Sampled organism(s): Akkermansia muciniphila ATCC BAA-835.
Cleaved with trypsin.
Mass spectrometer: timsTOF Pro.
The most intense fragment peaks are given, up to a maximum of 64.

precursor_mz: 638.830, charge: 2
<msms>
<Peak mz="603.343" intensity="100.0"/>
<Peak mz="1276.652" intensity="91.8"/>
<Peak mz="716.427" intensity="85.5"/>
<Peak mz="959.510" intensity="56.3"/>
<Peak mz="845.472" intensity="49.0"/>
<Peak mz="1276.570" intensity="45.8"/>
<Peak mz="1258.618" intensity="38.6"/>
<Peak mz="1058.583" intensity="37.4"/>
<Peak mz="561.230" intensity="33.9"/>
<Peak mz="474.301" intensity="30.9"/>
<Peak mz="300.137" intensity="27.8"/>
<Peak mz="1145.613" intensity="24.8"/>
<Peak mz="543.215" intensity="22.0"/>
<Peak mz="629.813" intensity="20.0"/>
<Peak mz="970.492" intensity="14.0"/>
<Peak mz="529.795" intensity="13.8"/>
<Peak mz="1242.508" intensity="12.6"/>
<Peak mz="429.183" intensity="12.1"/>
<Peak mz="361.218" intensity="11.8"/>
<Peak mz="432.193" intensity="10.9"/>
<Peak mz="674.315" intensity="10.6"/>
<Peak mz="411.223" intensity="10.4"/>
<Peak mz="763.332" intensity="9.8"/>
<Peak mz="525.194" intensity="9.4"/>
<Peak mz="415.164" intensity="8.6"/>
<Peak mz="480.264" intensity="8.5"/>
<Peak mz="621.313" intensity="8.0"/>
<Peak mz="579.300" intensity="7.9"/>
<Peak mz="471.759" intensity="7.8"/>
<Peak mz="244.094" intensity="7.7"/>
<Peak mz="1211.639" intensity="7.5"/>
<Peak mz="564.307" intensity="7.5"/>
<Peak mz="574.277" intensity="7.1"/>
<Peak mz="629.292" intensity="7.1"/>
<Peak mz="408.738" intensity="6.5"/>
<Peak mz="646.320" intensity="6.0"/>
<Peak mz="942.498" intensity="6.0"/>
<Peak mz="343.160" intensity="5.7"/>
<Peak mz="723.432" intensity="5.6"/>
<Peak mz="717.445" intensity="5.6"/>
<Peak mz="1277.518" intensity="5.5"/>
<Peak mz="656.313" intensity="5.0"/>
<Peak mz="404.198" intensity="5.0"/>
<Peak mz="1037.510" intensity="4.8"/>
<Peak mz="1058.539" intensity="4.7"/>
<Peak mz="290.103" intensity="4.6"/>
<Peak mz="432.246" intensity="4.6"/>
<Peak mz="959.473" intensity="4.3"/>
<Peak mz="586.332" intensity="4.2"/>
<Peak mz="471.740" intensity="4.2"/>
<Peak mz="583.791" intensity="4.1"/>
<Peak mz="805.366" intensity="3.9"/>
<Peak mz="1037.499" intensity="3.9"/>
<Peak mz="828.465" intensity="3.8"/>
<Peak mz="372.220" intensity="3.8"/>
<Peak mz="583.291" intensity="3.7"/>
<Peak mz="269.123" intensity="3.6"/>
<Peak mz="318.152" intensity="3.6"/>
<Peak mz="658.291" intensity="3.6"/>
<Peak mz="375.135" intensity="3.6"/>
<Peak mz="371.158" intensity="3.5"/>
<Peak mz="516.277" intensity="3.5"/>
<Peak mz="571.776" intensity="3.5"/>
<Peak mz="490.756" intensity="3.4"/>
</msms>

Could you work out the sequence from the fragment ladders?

Neutral precursor mass: 1275.645 Da, from m/z 638.830 at charge 2+.

y ladder, read from the C-terminal end, beginning with water plus a proton (19.018):
y? 361.218: +342.200 = maybe R + W; order not shown
y? 474.301: +113.083 = L/I
y? 603.343: +129.042 = E
y? 716.427: +113.084 = L/I
y? 845.472: +129.045 = E
y? 959.510: +114.038 = N
y? 1058.583: +99.073 = V
y? 1145.613: +87.030 = S
Remainder from the last y ion to MH+: 131.04 = M

b fragments, read from the N-terminus, starting with one proton (1.007):
b? 318.152: +317.145 = an unread stretch
b? 432.193: +114.041 = N
b? 561.230: +129.037 = E
b? 674.315: +113.085 = L/I

What the steps support is MSVNELEL{342.200}; they leave the rest open. L = Leu or Ile.

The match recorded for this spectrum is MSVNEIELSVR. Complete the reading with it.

The gap of 342.200 is SVR, calculated 342.202.
Calculated mass 1275.649 Da; observed 1275.645 Da.

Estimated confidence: very strong
Annotation: [(244.094, "internal NE"), (300.137, "b3-H2O"), (318.152, "b3"), (343.160, "internal VNE"), (361.218, "y3"), (404.198, "a4"), (415.164, "b4-NH3"), (432.193, "b4"), (474.301, "y4"), (480.264, "y8^2"), (529.795, "y9^2"), (543.215, "b5-H2O"), (561.230, "b5"), (564.307, "y10-H2O^2"), (603.343, "y5"), (646.320, "a6"), (656.313, "b6-H2O"), (674.315, "b6"), (716.427, "y6"), (845.472, "y7"), (942.498, "y8-NH3"), (959.510, "y8"), (1058.583, "y9"), (1145.613, "y10"), (1276.652, "parent")]